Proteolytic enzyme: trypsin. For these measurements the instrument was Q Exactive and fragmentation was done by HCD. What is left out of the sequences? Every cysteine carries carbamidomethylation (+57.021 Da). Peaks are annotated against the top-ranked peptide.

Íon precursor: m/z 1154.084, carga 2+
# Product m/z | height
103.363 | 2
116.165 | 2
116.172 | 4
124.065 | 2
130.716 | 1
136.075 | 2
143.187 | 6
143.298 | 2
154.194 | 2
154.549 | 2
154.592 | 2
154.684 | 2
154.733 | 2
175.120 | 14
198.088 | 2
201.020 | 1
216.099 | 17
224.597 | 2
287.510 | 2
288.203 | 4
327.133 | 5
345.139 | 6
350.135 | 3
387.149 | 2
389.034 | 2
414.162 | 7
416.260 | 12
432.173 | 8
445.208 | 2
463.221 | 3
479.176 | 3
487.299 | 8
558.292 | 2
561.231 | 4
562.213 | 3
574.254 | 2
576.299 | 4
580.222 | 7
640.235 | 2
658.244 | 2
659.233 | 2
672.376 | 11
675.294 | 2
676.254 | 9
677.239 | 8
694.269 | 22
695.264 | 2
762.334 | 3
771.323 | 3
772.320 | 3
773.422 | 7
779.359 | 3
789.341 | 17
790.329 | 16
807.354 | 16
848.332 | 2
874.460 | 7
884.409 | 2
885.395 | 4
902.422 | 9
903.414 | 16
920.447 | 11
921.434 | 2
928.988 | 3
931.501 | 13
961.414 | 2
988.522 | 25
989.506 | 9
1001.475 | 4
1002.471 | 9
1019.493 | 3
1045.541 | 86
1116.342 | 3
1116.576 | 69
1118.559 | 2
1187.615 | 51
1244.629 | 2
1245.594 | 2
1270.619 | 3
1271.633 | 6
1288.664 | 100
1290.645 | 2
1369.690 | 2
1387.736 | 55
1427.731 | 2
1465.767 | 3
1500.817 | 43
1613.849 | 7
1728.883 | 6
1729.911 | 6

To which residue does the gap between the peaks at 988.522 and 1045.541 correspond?
A difference of 57.019 is observed; it matches glycine (G), residue mass 57.021.

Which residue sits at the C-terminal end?
R = arginine.

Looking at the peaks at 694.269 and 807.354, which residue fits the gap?
Here the gap is 113.085, a match for leucine or isoleucine (L/I) with its residue mass of 113.084.

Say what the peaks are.
y1 +R 175.12 | y2 +I 288.20 | y4 +GA 416.26 | y5 +A 487.30 | y7 +GQ 672.38 | y8 +T 773.42 | y9 +T 874.46 | y10 +G 931.50 | y11 +G 988.52 | y12 +G 1045.54 | y13 +A 1116.58 | y14 +A 1187.62 | y15 +T 1288.66 | y16 +V 1387.74 | y17 +L 1500.82 | b2 +NT 216.10 | b3 +E 345.14 | b4 +S 432.17 | b6 +FD 694.27 | b7 +I 807.35 | b8 +L 920.45 | b9 +V 1019.49 | y15-NH3 1271.63 | b2-H2O 198.09 | b3-H2O 327.13 | b4-H2O 414.16 | b5-H2O 561.23 | b5-NH3 562.21 | b6-H2O 676.25 | b6-NH3 677.24 | b7-H2O 789.34 | b7-NH3 790.33 | b8-H2O 902.42 | b8-NH3 903.41 | b9-H2O 1001.48 | b9-NH3 1002.47 | b12-H2O 1244.63 | b12-NH3 1245.59 | a7 779.36 | internal SFD 350.14 | internal SFDI 463.22 | internal ESFD 479.18

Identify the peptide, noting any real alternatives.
{"NTESFDILVTAAGGGTTGQAGAIR": "99%"}

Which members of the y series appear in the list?
y1, y2, y4, y5, y7, y8, y9, y10, y11, y12, y13, y14, y15, y16 and y17.